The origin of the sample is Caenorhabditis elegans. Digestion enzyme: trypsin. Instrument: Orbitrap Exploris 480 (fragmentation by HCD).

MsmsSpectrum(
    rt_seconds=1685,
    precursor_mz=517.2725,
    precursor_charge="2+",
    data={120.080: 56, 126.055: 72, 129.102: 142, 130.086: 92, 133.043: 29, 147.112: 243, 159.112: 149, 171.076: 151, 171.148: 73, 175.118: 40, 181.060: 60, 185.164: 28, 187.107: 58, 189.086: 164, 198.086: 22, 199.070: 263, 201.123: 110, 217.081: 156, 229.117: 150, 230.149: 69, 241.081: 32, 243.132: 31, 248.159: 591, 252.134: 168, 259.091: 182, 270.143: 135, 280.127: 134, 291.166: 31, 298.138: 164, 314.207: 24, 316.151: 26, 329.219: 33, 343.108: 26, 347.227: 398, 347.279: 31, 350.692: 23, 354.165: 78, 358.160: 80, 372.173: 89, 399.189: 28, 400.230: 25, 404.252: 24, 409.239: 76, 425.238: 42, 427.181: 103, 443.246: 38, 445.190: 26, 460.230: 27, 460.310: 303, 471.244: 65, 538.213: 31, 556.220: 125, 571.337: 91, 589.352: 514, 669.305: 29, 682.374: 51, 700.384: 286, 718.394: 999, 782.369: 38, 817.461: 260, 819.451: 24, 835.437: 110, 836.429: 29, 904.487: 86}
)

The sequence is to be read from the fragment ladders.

The uncharged mass of the precursor at m/z 517.2725 (2+) is 1032.530 Da.

With water plus a proton (19.018) as the starting point, the y ladder from the C-terminus reads:
y1 147.112: +128.094 = K
y2 248.159: +101.047 = T
y3 347.227: +99.068 = V
y4 460.310: +113.083 = L/I
y5 589.352: +129.042 = E
y6 718.394: +129.042 = E
y7 817.461: +99.067 = V
y8 904.487: +87.026 = S
Intact peptide (MH+) less the final y ion: 129.05 = E

Here is the b series, read from the N-terminus and starting from a proton (1.007):
b2 217.081: +216.074 = a gap (could be D + T, or E + S, in either order)
b3 316.151: +99.070 = V
b4 445.190: +129.039 = E

Match: ESVEEIVTK, calculated mass 1032.534 Da. Caveat: nothing in these steps tells L from I.

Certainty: 99%
Labelled peaks: {"147.11": "y1", "248.16": "y2", "347.23": "y3", "460.31": "y4", "589.35": "y5", "718.39": "y6", "817.46": "y7", "409.24": "y7^2+", "904.49": "y8", "217.08": "b2", "316.15": "b3", "445.19": "b4", "129.10": "y1-H2O", "130.09": "y1-NH3", "230.15": "y2-H2O", "329.22": "y3-H2O", "571.34": "y5-H2O", "700.38": "y6-H2O", "350.69": "y6-H2O^2+", "400.23": "y7-H2O^2+", "199.07": "b2-H2O", "298.14": "b3-H2O", "427.18": "b4-H2O", "556.22": "b5-H2O", "669.31": "b6-H2O", "189.09": "a2", "159.11": "SV-CO internal", "187.11": "SV internal", "201.12": "VT internal", "229.12": "VE internal", "241.08": "EE-H2O internal", "243.13": "EI internal", "259.09": "EE internal", "314.21": "IVT internal", "354.17": "EEI-H2O internal", "358.16": "VEE internal", "372.17": "EEI internal", "443.25": "EIVT internal", "471.24": "VEEI internal"}